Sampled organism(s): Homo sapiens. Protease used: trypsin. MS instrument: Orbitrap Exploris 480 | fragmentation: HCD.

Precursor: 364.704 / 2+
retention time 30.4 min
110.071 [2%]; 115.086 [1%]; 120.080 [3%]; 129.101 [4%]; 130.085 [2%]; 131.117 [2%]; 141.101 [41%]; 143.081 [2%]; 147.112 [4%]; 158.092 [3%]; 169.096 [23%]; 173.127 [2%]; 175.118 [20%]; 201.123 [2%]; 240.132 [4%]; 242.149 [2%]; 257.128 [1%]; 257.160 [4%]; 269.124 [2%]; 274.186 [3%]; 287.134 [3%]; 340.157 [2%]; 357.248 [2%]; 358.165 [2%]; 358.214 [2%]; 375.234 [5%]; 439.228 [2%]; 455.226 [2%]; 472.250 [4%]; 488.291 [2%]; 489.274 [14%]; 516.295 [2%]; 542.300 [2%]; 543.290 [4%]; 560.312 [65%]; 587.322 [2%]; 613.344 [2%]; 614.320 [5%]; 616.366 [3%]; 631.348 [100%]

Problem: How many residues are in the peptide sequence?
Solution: A total of 7 residues.

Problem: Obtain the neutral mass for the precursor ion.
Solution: Evaluating 2 × (m/z − 1.00728) gives 727.393 Da.

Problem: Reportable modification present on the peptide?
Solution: Negative.

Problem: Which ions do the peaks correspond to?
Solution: 175.118 [y1], 274.186 [y2], 375.234 [y3], 489.274 [y4], 560.312 [y5], 631.348 [y6], 169.096 [b2], 240.132 [b3], 455.226 [b5], 158.092 [y1-NH3], 257.160 [y2-NH3], 472.250 [y4-NH3], 542.300 [y5-H2O], 543.290 [y5-NH3], 613.344 [y6-H2O], 614.320 [y6-NH3], 141.101 [a2], 115.086 [internal AA-CO], 143.081 [internal AA], 173.127 [internal TV-CO], 201.123 [internal TV], 269.124 [internal ANT-H2O], 287.134 [internal ANT]

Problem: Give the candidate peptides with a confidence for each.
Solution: PAANTVR (firm)

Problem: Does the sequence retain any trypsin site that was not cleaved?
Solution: Missed sites: 0.

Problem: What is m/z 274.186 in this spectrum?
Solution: m/z: 274.186 | Ion: y2 | Description: the last 2 residues (VR), charge 1+

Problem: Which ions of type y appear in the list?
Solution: y1, y2, y3, y4, y5 and y6.

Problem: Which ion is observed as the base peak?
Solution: The ion y6 accounts for m/z 631.348: the last 6 residues (AANTVR), charge 1+.